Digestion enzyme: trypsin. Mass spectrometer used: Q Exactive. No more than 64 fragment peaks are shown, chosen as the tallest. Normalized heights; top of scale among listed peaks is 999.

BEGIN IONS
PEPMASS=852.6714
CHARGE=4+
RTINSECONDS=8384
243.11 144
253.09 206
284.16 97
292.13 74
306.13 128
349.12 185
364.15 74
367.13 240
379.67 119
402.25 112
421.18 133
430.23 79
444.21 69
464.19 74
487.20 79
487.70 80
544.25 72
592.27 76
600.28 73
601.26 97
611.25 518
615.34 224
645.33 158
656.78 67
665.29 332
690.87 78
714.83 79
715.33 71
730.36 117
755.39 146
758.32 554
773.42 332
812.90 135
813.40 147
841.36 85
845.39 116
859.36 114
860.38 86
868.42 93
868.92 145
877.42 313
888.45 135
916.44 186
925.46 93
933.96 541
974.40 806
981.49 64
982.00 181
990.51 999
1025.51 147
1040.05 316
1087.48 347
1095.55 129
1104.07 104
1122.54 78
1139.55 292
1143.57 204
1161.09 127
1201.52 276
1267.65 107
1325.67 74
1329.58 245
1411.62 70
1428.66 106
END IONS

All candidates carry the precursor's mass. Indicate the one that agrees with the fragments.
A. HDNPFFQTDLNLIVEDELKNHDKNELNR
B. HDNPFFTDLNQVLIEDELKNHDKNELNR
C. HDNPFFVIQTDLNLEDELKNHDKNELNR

(B)
Matches (b and y ions) = 22 for A, 35 for B and 21 for C.

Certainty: 99%
Peak annotations:
  243.11 internal NQ
  253.09 b2
  306.13 b5 2+
  349.12 b3-H2O
  364.15 internal FTD
  367.13 b3
  379.67 b6 2+
  402.25 y3
  421.18 b7-H2O 2+
  444.21 internal TDLN
  464.19 b4
  487.20 internal IEDE
  487.70 b8 2+
  544.25 b9 2+
  592.27 b10-H2O 2+
  601.26 b10 2+
  611.25 b5
  645.33 y5
  656.78 b11-NH3 2+
  665.29 b11 2+
  690.87 y11 2+
  714.83 b12 2+
  755.39 y12 2+
  758.32 b6
  773.42 y6
  812.90 y13 2+
  813.40 y13 2+ iso1
  841.36 b7-H2O
  859.36 b7
  868.42 y14-H2O 2+
  868.92 y14-NH3 2+
  877.42 y14 2+
  888.45 y7
  925.46 y15-NH3 2+
  933.96 y15 2+
  974.40 b8
  981.49 y16-H2O 2+
  982.00 y16-NH3 2+
  990.51 y16 2+
  1025.51 y8
  1040.05 y17 2+
  1087.48 b9
  1095.55 y18-NH3 2+
  1104.07 y18 2+
  1139.55 y9
  1161.09 y19 2+
  1201.52 b10
  1267.65 y10
  1325.67 y22 2+
  1329.58 b11
  1411.62 b12-NH3
  1428.66 b12